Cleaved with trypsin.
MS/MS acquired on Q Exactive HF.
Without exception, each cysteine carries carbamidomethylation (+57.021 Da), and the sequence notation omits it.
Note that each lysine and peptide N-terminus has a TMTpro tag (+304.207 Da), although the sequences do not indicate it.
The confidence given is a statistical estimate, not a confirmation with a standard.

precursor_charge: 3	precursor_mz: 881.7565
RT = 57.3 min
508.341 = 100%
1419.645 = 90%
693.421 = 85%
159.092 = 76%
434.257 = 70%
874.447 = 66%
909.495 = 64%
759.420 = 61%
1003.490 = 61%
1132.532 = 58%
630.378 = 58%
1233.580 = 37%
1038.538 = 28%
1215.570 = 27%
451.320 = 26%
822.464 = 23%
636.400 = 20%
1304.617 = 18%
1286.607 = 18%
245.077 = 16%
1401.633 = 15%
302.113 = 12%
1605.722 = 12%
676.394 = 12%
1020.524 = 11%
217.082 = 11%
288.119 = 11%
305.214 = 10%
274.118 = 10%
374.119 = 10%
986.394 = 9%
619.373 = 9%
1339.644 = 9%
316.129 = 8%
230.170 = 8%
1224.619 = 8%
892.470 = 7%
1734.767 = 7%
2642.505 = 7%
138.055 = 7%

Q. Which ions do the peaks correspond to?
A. 451.32 y1 +K | 508.34 y2 +G | 636.40 y3 +Q | 693.42 y4 +G | 822.46 y5 +E | 909.50 y6 +S | 1038.54 y7 +E | 1224.62 y8 +W | 1339.64 y9 +D | 434.26 b1 +E | 630.38 b3 +PV | 759.42 b4 +E | 874.45 b5 +D | 1003.49 b6 +E | 1132.53 b7 +E | 1233.58 b8 +T | 1304.62 b9 +A | 1419.65 b10 +D | 1605.72 b11 +W | 1734.77 b12 +E | 619.37 y3-NH3 | 676.39 y4-NH3 | 892.47 y6-NH3 | 1020.52 y7-H2O | 1215.57 b8-H2O | 1286.61 b9-H2O | 1401.63 b10-H2O | 217.08 ES internal | 245.08 ED internal | 274.12 DW-CO internal | 288.12 TAD internal | 302.11 DW internal | 316.13 WE internal | 374.12 EDE internal | 159.09 immonium W | 305.21 whole tag

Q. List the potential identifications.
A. EPVEDEETADWESEGQGK
Reliability: 0.99
Runners-up: n/a

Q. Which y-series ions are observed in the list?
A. y1, y2, y3, y4, y5, y6, y7, y8 and y9.

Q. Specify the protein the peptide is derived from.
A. Uncharacterized protein C6orf47 homolog (G4, Q6MG51), residues 263 to 280.

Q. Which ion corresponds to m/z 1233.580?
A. Peak at m/z 1233.580, assigned b8: the first 8 residues (EPVEDEET), charge 1+.

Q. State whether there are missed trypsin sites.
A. Count: 0.